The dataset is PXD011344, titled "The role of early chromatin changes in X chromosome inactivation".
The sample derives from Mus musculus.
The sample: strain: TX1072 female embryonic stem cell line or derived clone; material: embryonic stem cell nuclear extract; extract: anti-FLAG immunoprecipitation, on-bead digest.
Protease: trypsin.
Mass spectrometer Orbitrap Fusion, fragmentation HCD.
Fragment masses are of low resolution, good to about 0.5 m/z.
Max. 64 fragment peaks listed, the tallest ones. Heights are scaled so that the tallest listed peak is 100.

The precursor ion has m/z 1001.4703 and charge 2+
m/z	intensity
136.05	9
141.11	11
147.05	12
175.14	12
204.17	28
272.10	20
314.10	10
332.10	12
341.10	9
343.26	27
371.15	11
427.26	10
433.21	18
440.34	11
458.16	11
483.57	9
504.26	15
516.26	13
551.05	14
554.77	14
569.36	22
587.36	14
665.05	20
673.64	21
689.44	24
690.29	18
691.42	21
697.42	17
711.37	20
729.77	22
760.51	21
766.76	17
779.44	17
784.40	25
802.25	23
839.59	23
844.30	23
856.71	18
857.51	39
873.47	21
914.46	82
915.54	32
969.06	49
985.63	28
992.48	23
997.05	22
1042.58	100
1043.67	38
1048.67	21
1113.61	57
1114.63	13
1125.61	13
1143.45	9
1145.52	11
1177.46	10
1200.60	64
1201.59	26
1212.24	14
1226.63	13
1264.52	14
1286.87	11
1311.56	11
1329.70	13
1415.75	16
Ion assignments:
m/z 147.05: y1 +K
m/z 204.17: y2 +G
m/z 332.10: y3 +Q
m/z 433.21: y4 +T
m/z 504.26: y5 +A
m/z 689.44: y7 +NA
m/z 760.51: y8 +A
m/z 857.51: y9 +P
m/z 914.46: y10 +G
m/z 985.63: y11 +A
m/z 1042.58: y12 +G
m/z 1113.61: y13 +A
m/z 1200.60: y14 +S
m/z 665.05: y15^2 +Q
m/z 1415.75: y16 +S
m/z 272.10: b3 +APC
m/z 371.15: b4 +V
m/z 458.16: b5 +S
m/z 587.36: b6 +E
m/z 802.25: b8 +SQ
m/z 1145.52: b13
m/z 569.36: b6-H2O
m/z 784.40: b8-H2O
m/z 141.11: a2
m/z 343.26: a4
m/z 992.48: prec-H2O^2
m/z 915.54: y10 isotope
m/z 1043.67: y12 isotope
m/z 1114.63: y13 isotope
m/z 1201.59: y14 isotope
Leading candidate: APCVSESQSAGAGPANAATQGK (0.99)
PTMs: none; Calculated mass: 2000.9222 Da; Mass error: +1.9 ppm; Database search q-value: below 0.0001; Organism: Mus musculus; Stretches of unproven order: A1-C3, N16-A17